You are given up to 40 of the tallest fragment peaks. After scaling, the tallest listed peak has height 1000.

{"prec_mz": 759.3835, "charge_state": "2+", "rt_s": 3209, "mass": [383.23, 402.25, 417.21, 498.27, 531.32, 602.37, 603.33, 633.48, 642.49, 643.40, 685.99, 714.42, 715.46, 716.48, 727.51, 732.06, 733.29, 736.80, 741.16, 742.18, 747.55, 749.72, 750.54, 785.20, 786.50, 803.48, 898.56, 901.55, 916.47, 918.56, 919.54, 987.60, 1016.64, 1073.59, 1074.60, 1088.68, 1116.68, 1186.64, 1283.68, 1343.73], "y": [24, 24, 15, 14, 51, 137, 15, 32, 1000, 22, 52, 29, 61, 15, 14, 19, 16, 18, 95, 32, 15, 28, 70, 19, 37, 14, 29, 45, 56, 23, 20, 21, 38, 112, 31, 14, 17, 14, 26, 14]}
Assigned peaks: 402.25 y3 +QVR, 531.32 y4 +E, 602.37 y5 +A, 715.46 y6 +I, 786.50 y7 +A, 901.55 y8 +D, 1016.64 y9 +D, 1073.59 y10 +G, 1283.68 y12 +PL, 642.49 y12++, 685.99 y13++ +S, 803.48 b8, 916.47 b9 +I, 987.60 b10 +A, 1343.73 b13 +EQV, 633.48 y12-H2O++, 714.42 b7-H2O, 898.56 b9-H2O, 750.54 precursor-H2O++, 603.33 y5 M+1, 716.48 y6 M+1, 1074.60 y10 M+1
Likeliest peptide: FSPLGDDAIAEQVR [confident]
Chemical formula: C66H104N18O23
Monoisotopic mass: 1516.7522 Da
Mass error: +0.2 ppm
Bonds covered: 11 of 13
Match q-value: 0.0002
Organism: Haloferax volcanii
Order not shown by the fragments: P3-L4, Q12-V13

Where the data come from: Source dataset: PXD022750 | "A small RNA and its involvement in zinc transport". Taxonomy: Haloferax volcanii. Experimental condition: strain: H66; genotype: wild type; material: cells; extract: cytosolic fraction; medium: Hv-Ca medium with uracil; time: exponential phase (OD650 0.6-0.74). Protein digestion was performed with trypsin. Note that the data were acquired on LTQ Orbitrap Velos with CID fragmentation. Fragment m/z values are accurate only to about 0.5.